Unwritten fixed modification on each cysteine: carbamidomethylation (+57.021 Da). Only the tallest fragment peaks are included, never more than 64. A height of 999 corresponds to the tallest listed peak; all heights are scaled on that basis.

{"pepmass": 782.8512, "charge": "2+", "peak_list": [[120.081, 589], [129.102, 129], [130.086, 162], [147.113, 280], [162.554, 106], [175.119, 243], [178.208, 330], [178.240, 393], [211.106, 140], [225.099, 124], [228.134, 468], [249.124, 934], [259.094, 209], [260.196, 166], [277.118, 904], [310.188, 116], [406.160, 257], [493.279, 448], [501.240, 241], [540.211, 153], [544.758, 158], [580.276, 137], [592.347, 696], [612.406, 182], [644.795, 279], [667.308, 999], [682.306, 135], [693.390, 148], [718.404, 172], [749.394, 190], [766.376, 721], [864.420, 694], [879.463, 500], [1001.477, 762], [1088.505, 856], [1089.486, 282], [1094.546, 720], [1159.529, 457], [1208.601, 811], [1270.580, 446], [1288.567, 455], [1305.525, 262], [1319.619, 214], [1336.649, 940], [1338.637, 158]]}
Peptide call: FEEASHDLCESLK - 0.99
PTMs: only the fixed ones
Precursor error: +0.2 ppm
Share of listed intensity explained: 49%
Precursor neutral mass: 1563.688 Da
Fragment ions: 120.081 [immonium F]; 129.102 [y1-H2O]; 130.086 [y1-NH3]; 147.113 [y1]; 225.099 [internal-SH]; 249.124 [a2]; 259.094 [internal-EE]; 260.196 [y2]; 277.118 [b2]; 406.160 [b3]; 501.240 [y8 2+]; 544.758 [y9 2+]; 580.276 [y10 2+]; 644.795 [y11 2+]; 749.394 [y6]; 864.420 [y7]; 1001.477 [y8]; 1088.505 [y9]; 1159.529 [y10]; 1270.580 [y11-H2O]; 1288.567 [y11]; 1305.525 [b11]

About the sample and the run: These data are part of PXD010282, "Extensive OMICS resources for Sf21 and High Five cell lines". Organisms in this study: Spodoptera frugiperda and Trichoplusia ni. Conditions of this sample: strain: High Five; material: cells; extract: tryptic peptides, high pH reversed-phase prefractionated; method: MaxQuant Andromeda peak list, HCD FTMS. Proteins were subjected to digestion with trypsin. Fragment peaks have been charge-reduced to 1+ wherever their charge could be determined.